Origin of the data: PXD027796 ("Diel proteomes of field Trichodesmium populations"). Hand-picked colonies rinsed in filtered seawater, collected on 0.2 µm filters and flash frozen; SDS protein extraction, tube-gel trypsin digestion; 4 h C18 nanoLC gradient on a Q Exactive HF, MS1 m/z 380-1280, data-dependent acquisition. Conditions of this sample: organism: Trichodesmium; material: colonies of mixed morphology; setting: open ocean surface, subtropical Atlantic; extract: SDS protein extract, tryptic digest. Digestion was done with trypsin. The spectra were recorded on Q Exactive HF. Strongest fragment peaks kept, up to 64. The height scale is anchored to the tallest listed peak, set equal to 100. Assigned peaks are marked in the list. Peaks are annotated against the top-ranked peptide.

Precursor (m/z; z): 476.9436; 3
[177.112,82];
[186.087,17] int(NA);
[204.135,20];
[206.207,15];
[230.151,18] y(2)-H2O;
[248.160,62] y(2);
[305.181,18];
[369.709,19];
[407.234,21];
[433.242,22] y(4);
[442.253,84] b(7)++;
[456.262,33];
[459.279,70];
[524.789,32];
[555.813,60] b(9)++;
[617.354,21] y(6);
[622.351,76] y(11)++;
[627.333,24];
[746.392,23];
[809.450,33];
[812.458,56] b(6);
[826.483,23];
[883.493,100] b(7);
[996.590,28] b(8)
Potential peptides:
* [+57.0215]-KLRLEDAINATK (30%)
* [+57.0215]-KLRIEDALNATK (30%)
* K[+57.0215]LRLEDAINATK (15%)
* [+57.0215]-KLRLEDALNATK (10%)